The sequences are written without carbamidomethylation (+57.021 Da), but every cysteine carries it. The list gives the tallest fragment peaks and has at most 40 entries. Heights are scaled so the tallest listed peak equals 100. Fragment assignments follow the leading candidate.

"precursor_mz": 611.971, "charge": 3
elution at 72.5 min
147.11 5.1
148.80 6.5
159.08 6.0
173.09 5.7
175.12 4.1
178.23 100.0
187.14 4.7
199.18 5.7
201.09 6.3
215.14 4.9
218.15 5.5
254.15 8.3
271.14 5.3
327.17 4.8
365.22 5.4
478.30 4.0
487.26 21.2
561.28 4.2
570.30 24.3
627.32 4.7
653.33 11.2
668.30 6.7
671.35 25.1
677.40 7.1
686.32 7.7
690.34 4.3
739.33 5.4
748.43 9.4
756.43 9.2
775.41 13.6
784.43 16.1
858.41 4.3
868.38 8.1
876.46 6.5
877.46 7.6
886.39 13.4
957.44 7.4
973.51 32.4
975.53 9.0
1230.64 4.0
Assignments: 147.11 is y_1; 218.15 is y_2; 365.22 is y_3; 478.30 is y_4; 677.40 is y_6; 748.43 is y_7; 877.46 is y_8; 201.09 is b_2; 686.32 is b_6; 886.39 is b_8; 957.44 is b_9; 668.30 is b_6-H2O; 739.33 is b_7-H2O; 868.38 is b_8-H2O; 173.09 is a_2; 271.14 is int AAQ
Suggested sequence: EAERAEAEAEAAQIFAK, 99%
Mods: none | Elemental formula: C78H124N22O29 | Calculated monoisotopic mass: 1832.8905 Da | Bond coverage: 10 of 16 | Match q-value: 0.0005

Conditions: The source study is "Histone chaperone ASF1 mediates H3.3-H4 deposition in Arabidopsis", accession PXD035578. Sampled organism(s): Arabidopsis thaliana. Sample conditions: strain: Col-0; method: IP-MS, 140 min gradient, Orbitrap. The peptides come from proteins digested with trypsin. Fragmentation method: HCD.